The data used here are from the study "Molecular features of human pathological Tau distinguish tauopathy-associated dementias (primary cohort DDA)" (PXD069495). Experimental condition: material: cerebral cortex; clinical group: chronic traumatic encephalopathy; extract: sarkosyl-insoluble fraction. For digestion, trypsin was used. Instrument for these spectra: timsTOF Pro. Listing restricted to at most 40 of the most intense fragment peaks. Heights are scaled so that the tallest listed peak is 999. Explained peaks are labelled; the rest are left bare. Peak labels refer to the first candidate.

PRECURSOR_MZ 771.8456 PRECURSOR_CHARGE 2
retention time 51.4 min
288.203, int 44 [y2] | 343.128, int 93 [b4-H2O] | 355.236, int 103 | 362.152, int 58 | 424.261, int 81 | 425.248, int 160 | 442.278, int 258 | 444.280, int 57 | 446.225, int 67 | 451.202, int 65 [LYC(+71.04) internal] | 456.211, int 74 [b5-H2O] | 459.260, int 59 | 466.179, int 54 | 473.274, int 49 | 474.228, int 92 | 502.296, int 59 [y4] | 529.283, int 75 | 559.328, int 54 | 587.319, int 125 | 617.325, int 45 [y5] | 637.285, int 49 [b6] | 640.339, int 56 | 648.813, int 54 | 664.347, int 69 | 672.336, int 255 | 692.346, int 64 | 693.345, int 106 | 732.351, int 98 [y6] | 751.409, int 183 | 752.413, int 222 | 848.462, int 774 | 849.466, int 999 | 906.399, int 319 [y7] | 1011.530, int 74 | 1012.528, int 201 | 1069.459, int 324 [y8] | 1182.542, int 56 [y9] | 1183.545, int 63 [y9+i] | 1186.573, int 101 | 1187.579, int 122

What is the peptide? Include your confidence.
- SDASLYC(+71.04)DDVDIR: high
Probably co-isolated: LLQC(+71.04)YPPPDPAVR [z=2] - 355.236 (b3); 442.278 (y4); 529.283 (b4); 692.346 (b5); 751.409 (y7); 848.462 (y8); 1011.530 (y9)